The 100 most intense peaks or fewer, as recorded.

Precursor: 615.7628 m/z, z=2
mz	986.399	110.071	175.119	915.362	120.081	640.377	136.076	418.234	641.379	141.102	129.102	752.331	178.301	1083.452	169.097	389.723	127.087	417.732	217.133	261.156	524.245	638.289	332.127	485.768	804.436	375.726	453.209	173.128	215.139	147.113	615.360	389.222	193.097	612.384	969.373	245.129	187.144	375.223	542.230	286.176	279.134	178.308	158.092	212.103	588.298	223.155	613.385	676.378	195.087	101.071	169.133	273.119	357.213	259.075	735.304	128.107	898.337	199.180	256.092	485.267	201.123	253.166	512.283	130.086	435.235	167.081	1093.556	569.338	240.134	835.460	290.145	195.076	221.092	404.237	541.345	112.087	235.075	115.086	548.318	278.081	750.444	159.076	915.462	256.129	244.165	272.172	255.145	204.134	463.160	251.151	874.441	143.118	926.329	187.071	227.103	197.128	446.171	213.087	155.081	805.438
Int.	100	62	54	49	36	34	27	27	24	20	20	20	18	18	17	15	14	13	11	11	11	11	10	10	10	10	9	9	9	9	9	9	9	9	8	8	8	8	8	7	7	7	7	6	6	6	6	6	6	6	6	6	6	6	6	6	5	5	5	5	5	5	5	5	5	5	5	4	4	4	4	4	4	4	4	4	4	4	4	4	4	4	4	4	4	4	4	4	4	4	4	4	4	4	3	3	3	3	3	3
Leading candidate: FPAM(diox)NNAYDR
Confidence: 90%
Formula: C52H75N15O18S | Error: -2.0 ppm | Matched intensity: 40% | Cleavages seen: 9 of 9 | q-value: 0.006 | Source protein: Purine nucleoside phosphorylase (O3P69_009909, A0AAW0SMN3) | Species: Scylla paramamosain | Precursor neutral mass: 1229.511 Da
Identified fragments:
- R-NH3 immonium, 112.09
- F immonium, 120.08
- Y immonium, 136.08
- y1-NH3, 158.09
- y1, 175.12
- a2, 217.13
- b2, 245.13
- y2-NH3, 273.12
- y2, 290.15
- internal PAM(diox), 332.13
- internal PAM(diox)N, 446.17
- y3, 453.21
- internal AM(diox)NN, 463.16
- y4, 524.25
- y9++, 542.23
- y5, 638.29
- y6-NH3, 735.30
- y6, 752.33
- y7-NH3, 898.34
- y7, 915.36
- y8-NH3, 969.37
- y8, 986.40
- y9, 1083.45

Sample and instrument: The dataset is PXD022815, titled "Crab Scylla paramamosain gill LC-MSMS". The sample was taken from Scylla paramamosain. Label-free proteomics of mud crab gills to study responses to low (5 ppt) and high (33 ppt) salinity compared with 25 ppt control, after 6 hours and 10 days of exposure. Three individuals per group were sampled. Digestion of the proteins employed trypsin. Instrument: Orbitrap Fusion Lumos, HCD.